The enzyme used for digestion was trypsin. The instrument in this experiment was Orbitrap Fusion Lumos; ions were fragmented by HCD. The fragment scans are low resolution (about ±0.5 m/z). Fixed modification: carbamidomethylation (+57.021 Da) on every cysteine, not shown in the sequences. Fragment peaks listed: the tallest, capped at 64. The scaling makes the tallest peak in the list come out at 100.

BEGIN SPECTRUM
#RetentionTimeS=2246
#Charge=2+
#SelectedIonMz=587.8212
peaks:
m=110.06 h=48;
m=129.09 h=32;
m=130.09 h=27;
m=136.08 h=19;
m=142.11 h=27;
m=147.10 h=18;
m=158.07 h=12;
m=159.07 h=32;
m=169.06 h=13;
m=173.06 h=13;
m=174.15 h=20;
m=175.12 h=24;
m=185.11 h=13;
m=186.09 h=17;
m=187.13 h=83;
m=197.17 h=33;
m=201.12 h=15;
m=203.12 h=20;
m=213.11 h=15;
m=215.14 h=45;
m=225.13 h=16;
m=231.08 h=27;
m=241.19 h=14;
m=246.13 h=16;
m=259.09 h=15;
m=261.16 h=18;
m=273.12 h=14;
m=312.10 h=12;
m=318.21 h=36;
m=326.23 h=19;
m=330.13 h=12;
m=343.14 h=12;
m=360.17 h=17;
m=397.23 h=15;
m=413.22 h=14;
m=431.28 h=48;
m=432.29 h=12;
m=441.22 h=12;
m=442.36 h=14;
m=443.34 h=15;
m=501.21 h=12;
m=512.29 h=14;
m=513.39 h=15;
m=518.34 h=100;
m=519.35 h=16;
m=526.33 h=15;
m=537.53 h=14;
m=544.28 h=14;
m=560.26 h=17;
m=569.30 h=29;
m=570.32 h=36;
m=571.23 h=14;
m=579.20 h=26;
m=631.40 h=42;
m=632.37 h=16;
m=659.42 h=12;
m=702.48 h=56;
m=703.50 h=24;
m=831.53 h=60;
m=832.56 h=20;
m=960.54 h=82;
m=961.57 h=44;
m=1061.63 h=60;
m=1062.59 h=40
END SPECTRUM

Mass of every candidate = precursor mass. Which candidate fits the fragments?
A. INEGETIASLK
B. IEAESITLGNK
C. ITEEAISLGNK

ITEEAISLGNK (C). b and y ions matched to peaks: 3 for A, 6 for B and 12 for C.

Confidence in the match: near certain
Fragment annotation: y1 at 147.10; y2 at 261.16; y3 at 318.21; y4 at 431.28; y5 at 518.34; y6 at 631.40; y7 at 702.48; y8 at 831.53; y9 at 960.54; y10 at 1061.63; b2 at 215.14; b5 at 544.28; y1-H2O at 129.09; y4-H2O at 413.22; b2-H2O at 197.17; b3-H2O at 326.23; b5-H2O at 526.33; a2 at 187.13; y4 iso1 at 432.29; y5 iso1 at 519.35; y6 iso1 at 632.37; y7 iso1 at 703.50; y8 iso1 at 832.56; y9 iso1 at 961.57; y10 iso1 at 1062.59